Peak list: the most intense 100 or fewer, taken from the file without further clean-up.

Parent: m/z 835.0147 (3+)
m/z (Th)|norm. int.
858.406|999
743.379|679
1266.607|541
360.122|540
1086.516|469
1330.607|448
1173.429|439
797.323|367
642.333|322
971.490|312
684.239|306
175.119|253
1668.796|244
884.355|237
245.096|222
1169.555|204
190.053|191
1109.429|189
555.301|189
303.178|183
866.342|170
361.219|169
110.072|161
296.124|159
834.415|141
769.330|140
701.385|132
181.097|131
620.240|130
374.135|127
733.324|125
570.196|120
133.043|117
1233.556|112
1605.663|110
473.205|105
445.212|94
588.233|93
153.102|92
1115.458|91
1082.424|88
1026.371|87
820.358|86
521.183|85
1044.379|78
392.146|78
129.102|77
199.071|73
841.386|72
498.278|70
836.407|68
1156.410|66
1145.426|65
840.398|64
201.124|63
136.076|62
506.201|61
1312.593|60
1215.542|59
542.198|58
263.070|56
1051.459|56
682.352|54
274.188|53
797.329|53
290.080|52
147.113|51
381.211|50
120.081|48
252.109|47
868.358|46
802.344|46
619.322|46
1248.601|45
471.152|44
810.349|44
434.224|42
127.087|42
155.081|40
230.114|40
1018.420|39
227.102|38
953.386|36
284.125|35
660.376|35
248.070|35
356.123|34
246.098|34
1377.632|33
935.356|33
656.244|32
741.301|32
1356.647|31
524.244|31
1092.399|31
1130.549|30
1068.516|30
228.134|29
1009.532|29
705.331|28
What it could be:
- [Acetyl]-M[Oxidation]ENHNLSC[Carbamidomethyl]EPM[Oxidation]DIDTSGHSVR: very high, 99%
Precursor error: +0.5 ppm
Share of listed intensity explained: 75%
Cleavages seen: 18 of 20
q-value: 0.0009
Source protein: Uncharacterized protein LOC118261990 (LOC118261990, A0A9R0CTL1)
Protein positions: 1-21
Organism: Spodoptera frugiperda
Order not fixed by the main ion series: E2-H4
Fragment ions:
175.119: y_1
274.188: y_2
361.219: y_3
498.278: y_4
555.301: y_5
642.333: y_6
743.379: y_7
858.406: y_8
971.490: y_9
1086.516: y_10
1233.556: y_11
1330.607: y_12
810.349: y_14^2+
190.053: b_1
570.196: b_4
684.239: b_5
797.323: b_6
884.355: b_7
1044.379: b_8
1173.429: b_9
840.398: y_8-18
841.386: y_8-17
1068.516: y_10-18
1169.555: y_11-64
1215.542: y_11-18
1266.607: y_12-64
1312.593: y_12-18
506.201: b_4-64
620.240: b_5-64
733.324: b_6-64
820.358: b_7-64
866.342: b_7-18
1026.371: b_8-18
1109.429: b_9-64
1156.410: b_9-17
542.198: a_4
656.244: a_5
769.330: a_6
201.124: int(LS)
227.102: int(EP)
228.134: int(NL)
245.096: int(PM[Oxidation])
248.070: int(SC[Carbamidomethyl])
252.109: int(NH)
263.070: int(M[Oxidation]D)
290.080: int(C[Carbamidomethyl]E)
360.122: int(PM[Oxidation]D)
473.205: int(PM[Oxidation]DI)
588.233: int(PM[Oxidation]DID)
110.072: imm(H)
133.043: imm(C(cam))
246.098: int(PM[Oxidation]) isotope

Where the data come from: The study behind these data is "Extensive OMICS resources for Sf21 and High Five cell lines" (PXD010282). The study's record names Spodoptera frugiperda and Trichoplusia ni. Experimental condition: strain: Sf21; material: cells; extract: tryptic peptides, high pH reversed-phase prefractionated; method: MaxQuant Andromeda peak list, HCD FTMS. Proteolysis was carried out with trypsin. The software merged each recognised isotope cluster into one peak at charge 1.